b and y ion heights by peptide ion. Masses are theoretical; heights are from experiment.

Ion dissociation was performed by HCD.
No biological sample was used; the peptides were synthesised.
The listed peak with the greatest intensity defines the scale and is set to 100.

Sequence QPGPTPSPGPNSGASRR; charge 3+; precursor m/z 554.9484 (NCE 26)
175.119[1] [y1];226.119[1] [b2];317.175[1] [y6++]
422.723[1] [y8++];451.234[1] [y9++];481.241[1] [b5]
499.760[16] [y10++];543.276[27] [y11++];591.802[100] [y12++]
642.326[6] [y13++];690.853[4] [y14++];719.363[19] [y15++]
767.890[1] [y16++]

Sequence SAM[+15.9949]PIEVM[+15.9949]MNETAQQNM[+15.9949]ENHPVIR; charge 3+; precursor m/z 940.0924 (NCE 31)
159.076[20] [b2];175.119[24] [y1];288.203[11] [y2]
306.112[36] [b3];311.195[2] [y5++];387.271[4] [y3]
403.165[4] [b4];484.324[100] [y4];506.256[2] [y8++]
516.249[7] [b5];563.277[4] [y9++];621.383[19] [y5]
645.291[5] [b6];691.336[3] [y11++];726.854[3] [y12++]
735.426[12] [y6];744.360[3] [b7];777.378[7] [y13++]
841.899[3] [y14++];864.469[8] [y7];891.395[2] [b8]
898.921[8] [y15++];964.441[11] [y16++];1011.504[5] [y8]
1037.959[11] [y17++];1087.493[13] [y18++];1125.547[12] [y9]
1152.014[12] [y19++];1208.556[5] [y20++];1253.606[10] [y10]
1257.083[29] [y21++];1381.664[8] [y11];1452.701[8] [y12]
1553.749[6] [y13];1682.792[3] [y14]

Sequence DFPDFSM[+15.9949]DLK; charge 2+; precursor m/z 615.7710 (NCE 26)
147.113[1] [y1];260.197[4] [y2];263.103[6] [b2]
360.155[1] [b3];375.224[1] [y3];475.182[1] [b4]
484.723[100] [y8++];522.259[1] [y4];558.258[2] [y9++]
609.291[3] [y5];622.251[1] [b5];756.360[5] [y6]
871.387[6] [y7];968.439[24] [y8]

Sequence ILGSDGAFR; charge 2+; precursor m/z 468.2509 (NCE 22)
175.119[1] [y1];227.175[38] [b2];283.140[1] [y5++]
284.197[3] [b3];322.187[1] [y2];326.656[1] [y6++]
355.167[1] [y7++];371.229[1] [b4];393.224[1] [y3]
411.709[8] [y8++];450.246[5] [y4];486.256[1] [b5]
543.277[1] [b6];565.273[4] [y5];614.314[1] [b7]
652.305[5] [y6];709.326[100] [y7];761.383[1] [b8]
822.410[15] [y8]

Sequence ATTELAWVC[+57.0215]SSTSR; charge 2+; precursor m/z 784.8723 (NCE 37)
173.092[12] [b2];175.119[15] [y1];262.151[7] [y2]
274.140[2] [b3];363.199[7] [y3];403.182[10] [b4]
450.231[12] [y4];516.266[2] [b5];537.263[16] [y5]
587.304[2] [b6];697.293[57] [y6];796.362[59] [y7]
982.441[100] [y8];1053.478[95] [y9];1166.562[33] [y10]
1295.605[9] [y11];1396.653[3] [y12]

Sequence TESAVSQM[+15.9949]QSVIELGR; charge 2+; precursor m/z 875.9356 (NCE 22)
175.119[5] [y1];231.098[10] [b2];232.140[48] [y2]
318.130[7] [b3];345.224[29] [y3];389.167[28] [b4]
474.267[55] [y4];488.235[46] [b5];524.776[1] [y9++]
575.267[8] [b6];587.351[36] [y5];588.806[2] [y10++]
632.322[12] [y11++];681.856[15] [y12++];686.420[10] [y6]
703.326[7] [b7];717.375[11] [y13++];760.891[39] [y14++]
773.452[19] [y7];825.412[1] [y15++];850.361[8] [b8]
901.510[17] [y8];978.420[7] [b9];1048.546[24] [y9]
1065.452[4] [b10];1164.520[10] [b11];1176.604[19] [y10]
1263.636[100] [y11];1277.604[17] [b12];1362.705[14] [y12]
1406.647[9] [b13];1433.742[3] [y13];1519.731[11] [b14]
1520.774[10] [y14];1576.752[2] [b15]

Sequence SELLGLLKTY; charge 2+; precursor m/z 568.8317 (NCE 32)
182.081[19] [y1];217.082[100] [b2];283.129[16] [y2]
330.166[62] [b3];404.252[1] [y7++];411.224[31] [y3]
443.250[4] [b4];500.271[6] [b5];524.308[14] [y4]
525.316[2] [y9++];613.356[7] [b6];637.392[5] [y5]
694.413[58] [y6];726.440[2] [b7];807.497[26] [y7]
920.582[14] [y8];955.582[5] [b9]

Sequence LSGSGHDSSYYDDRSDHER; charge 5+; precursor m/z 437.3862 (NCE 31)
175.119[24] [y1];201.123[10] [b2];221.114[3] [y3++]
267.132[4] [y6+++];304.162[7] [y2];305.474[20] [y7+++]
398.171[11] [y9+++];400.194[28] [y6++];402.198[2] [b5]
441.220[39] [y3];452.525[3] [y10+++];457.707[100] [y7++]
515.221[69] [y8++];594.575[25] [y14+++];596.753[99] [y9++]
613.582[14] [y15+++];642.593[20] [y16+++];661.600[38] [y17+++]
670.268[3] [b18+++];678.284[25] [y10++];721.800[15] [y11++]
765.316[20] [y12++];814.335[4] [b15++];822.830[28] [y13++]
891.359[3] [y14++]

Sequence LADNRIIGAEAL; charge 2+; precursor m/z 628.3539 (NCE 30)
132.102[64] [y1];185.128[36] [b2];203.139[82] [y2]
300.155[6] [b3];332.182[8] [y3];342.195[4] [b6++]
414.198[4] [b4];427.248[10] [b8++];460.240[7] [y5]
462.767[13] [b9++];527.288[37] [b10++];562.807[9] [b11++]
570.299[15] [b5];573.324[4] [y6];683.383[32] [b6]
796.468[76] [b7];853.489[21] [b8];924.526[63] [b9]
956.552[5] [y9];1053.569[100] [b10];1071.579[24] [y10]
1124.606[29] [b11];1142.616[11] [y11]

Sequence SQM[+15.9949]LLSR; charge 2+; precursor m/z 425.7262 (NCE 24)
175.119[6] [y1];216.098[58] [b2];244.663[1] [y4++]
262.151[25] [y2];318.181[6] [y5++];363.133[14] [b3]
375.235[31] [y3];382.210[9] [y6++];476.217[5] [b4]
488.319[43] [y4];589.301[2] [b5];635.354[100] [y5]
676.333[1] [b6];763.413[1] [y6]

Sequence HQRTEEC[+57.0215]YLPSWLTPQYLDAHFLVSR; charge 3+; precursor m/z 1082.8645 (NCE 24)
474.303[8] [y4];552.730[18] [b8++];609.272[20] [b9++]
621.372[7] [y5];701.314[9] [b11++];723.380[79] [y12++]
773.904[25] [y13++];781.359[9] [b6];794.354[25] [b12++]
829.468[8] [y7];830.446[9] [y14++];850.896[48] [b13++]
901.420[100] [b14++];923.486[7] [y15++];944.495[14] [y8]
1015.528[31] [y17++];1057.579[15] [y9];1095.507[13] [b17++]
1152.049[8] [b18++];1209.563[7] [b19++];1217.537[49] [b9]
1233.617[7] [y20++];1245.081[6] [b20++];1401.622[5] [b11]
1445.754[95] [y12];1546.801[28] [y13];1587.701[7] [b12]
1659.885[7] [y14];1700.785[8] [b13];1801.833[12] [b14]

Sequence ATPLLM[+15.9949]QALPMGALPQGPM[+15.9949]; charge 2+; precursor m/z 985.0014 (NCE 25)
166.053[4] [y1];263.106[80] [y2];320.127[22] [y3]
383.229[2] [b4];448.186[3] [y4];496.313[3] [b5]
545.239[100] [y5];643.348[2] [b6];658.323[10] [y6]
771.407[2] [b7];786.381[2] [y8];842.444[6] [b8]
955.528[21] [b9];1014.475[42] [y10];1127.559[4] [y11]
1311.680[5] [b13];1326.654[2] [y13];1424.764[11] [b14]
1706.897[15] [b17]

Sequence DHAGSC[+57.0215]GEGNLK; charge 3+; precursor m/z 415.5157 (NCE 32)
127.050[8] [b2++];147.113[69] [y1];253.093[98] [b2]
260.197[35] [y2];324.130[54] [b3];374.240[7] [y3]
381.152[37] [b4];431.261[100] [y4];468.184[40] [b5]
560.304[34] [y5];617.325[94] [y6];628.214[7] [b6]
685.236[20] [b7]

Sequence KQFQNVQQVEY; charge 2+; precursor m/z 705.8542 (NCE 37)
182.081[100] [y1];257.161[17] [b2];311.124[7] [y2]
323.669[21] [b5++];373.203[20] [b6++];404.229[19] [b3]
437.233[7] [b7++];501.262[7] [b8++];532.288[31] [b4]
646.331[86] [b5];666.309[3] [y5];745.399[97] [b6]
873.458[56] [b7];1001.516[37] [b8];1100.585[3] [b9]